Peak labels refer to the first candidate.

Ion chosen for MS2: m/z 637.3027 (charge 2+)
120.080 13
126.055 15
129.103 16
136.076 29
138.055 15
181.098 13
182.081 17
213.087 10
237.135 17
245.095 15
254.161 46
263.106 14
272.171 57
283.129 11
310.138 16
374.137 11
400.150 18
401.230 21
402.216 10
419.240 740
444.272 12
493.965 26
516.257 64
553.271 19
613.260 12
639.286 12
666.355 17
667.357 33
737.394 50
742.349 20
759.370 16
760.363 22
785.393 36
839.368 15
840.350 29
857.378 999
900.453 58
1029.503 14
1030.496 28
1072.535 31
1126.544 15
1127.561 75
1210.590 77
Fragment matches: y1 +Y at 182.081; y4 +TRN at 553.271; y5 +L at 666.355; y6 +A at 737.394; y7 +Y at 900.453; y8 +E at 1029.503; y9 +P at 1126.544; b2 +M(+15.99)P at 245.095; b3 +E at 374.137; b2-CH4SO at 181.098; b3-CH4SO at 310.138; imm Y at 136.076
Match: M(+15.99)PEYALTRNY, probability 90%
PTMs: oxidation on M1; Elemental formula: C56H84N14O18S; Precursor error: +7.8 ppm; Protein match: Lon protease homolog 2, peroxisomal (LONP2, Q86WA8); Residues: 304-313; Residues whose order the peaks leave open: T7-N9

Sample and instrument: The sample was taken from Homo sapiens. Recorded for this sample: strain: C1R.B*35:01; material: B-lymphoblastoid cells; genotype: transfected with HLA-B*35:01; treatment: uninfected; extract: HLA class I peptides immunopurified with W6/32 antibody; fraction: pool 7. Protease digestion: not performed. Spectra from Q Exactive.